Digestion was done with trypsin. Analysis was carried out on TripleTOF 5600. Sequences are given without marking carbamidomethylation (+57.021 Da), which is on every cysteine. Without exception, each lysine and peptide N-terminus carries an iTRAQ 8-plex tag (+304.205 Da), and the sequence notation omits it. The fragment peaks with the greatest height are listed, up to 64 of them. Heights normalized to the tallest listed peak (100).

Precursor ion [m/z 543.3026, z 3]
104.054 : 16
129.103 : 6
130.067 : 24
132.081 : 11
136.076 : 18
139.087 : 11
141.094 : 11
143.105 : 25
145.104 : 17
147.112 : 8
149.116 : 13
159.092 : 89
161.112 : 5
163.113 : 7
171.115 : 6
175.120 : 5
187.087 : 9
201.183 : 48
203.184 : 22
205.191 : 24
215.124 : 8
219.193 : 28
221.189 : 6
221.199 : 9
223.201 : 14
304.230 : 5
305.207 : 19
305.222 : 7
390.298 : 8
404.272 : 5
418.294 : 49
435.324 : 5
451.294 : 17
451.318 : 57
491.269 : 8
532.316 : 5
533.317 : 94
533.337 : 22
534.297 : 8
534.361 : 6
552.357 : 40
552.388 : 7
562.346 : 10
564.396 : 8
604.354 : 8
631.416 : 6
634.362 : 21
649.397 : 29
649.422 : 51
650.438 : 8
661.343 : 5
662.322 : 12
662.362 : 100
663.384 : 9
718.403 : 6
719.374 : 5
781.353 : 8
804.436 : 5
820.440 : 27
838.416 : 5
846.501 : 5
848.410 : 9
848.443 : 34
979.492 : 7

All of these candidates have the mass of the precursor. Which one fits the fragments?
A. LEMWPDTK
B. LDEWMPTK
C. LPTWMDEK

Best fit: B
Matched b and y ions per candidate: 3 for A, 8 for B and 2 for C.

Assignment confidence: 0.99
Annotation:
* 104.054 = imm M
* 159.092 = imm W
* 390.298 = a1
* 418.294 = b1
* 451.318 = y1
* 533.317 = b2
* 534.361 = y2-H2O
* 552.357 = y2
* 631.416 = y3-H2O
* 634.362 = a3
* 649.422 = y3
* 662.362 = b3
* 848.443 = b4
* 979.492 = b5